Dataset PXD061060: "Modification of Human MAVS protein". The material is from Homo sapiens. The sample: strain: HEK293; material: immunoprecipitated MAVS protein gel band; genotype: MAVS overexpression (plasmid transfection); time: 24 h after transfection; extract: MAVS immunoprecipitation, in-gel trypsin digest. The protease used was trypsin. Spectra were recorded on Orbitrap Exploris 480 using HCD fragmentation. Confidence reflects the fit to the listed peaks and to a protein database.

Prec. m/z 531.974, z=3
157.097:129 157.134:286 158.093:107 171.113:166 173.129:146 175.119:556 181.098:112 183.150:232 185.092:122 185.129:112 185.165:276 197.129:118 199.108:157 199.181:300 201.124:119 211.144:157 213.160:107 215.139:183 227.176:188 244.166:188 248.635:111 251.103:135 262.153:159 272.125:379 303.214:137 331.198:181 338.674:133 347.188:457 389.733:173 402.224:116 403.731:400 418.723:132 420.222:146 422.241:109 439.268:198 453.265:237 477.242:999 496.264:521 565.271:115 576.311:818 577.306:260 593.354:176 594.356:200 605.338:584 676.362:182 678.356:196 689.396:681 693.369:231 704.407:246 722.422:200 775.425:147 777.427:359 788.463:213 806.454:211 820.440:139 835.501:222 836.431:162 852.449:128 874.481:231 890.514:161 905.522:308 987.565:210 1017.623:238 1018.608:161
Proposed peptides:
- KAQIHDLVLVGGSTR	99%
Chemical formula: C69H120N22O21 | Calculated monoisotopic mass: 1592.8998 Da | Explained intensity: 37% | Bonds covered: 7 of 14 | Source protein: Heat shock 70 kDa protein 1A (HSPA1A, P0DMV8) | Residues: 328-342 | Species: Homo sapiens | Measured neutral mass: 1592.900 Da | Stretches of unproven order: K1-D6, G12-T14
Peak labels: 158.093: y1-NH3+, 175.119: y1+, 338.674: b6-NH3++, 347.188: b6++, 403.731: b7++, 420.222: y4+, 453.265: b8++, 477.242: y5+, 576.311: y6+, 689.396: y7+, 693.369: b6+, 788.463: y8+, 806.454: b7+, 905.522: b8+, 1018.608: b9+